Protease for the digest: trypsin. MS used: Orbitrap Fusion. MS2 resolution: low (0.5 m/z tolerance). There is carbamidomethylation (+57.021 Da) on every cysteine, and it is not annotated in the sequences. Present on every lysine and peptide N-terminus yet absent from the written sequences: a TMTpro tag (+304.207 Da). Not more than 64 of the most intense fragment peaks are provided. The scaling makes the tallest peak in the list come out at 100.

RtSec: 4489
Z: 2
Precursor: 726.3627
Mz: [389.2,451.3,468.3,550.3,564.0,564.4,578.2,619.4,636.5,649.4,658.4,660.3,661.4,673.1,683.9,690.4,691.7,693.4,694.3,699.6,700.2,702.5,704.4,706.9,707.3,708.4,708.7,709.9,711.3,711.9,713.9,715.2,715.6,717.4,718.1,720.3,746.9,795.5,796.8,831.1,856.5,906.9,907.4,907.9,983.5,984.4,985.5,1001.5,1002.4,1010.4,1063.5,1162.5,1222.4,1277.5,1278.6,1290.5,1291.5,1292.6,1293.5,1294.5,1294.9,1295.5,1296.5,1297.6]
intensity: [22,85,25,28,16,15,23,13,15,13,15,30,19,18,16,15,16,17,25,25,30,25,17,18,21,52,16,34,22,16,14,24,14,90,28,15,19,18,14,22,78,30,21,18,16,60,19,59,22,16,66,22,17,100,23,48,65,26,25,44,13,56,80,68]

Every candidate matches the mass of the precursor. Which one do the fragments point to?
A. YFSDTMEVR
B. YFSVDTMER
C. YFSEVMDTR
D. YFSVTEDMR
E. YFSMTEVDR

E fits best. b and y ion matches: 4 for A, 4 for B, 5 for C, 5 for D and 8 for E.

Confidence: 0.98
Assigned peaks: y3 (389.2) | y5 (619.4) | y8 (984.4) | b1 (468.3) | b3 (702.5) | b6 (1063.5) | b7 (1162.5) | b8 (1277.5) | precursor-H2O²⁺ (717.4) | y8 13C (985.5) | b8 13C (1278.6)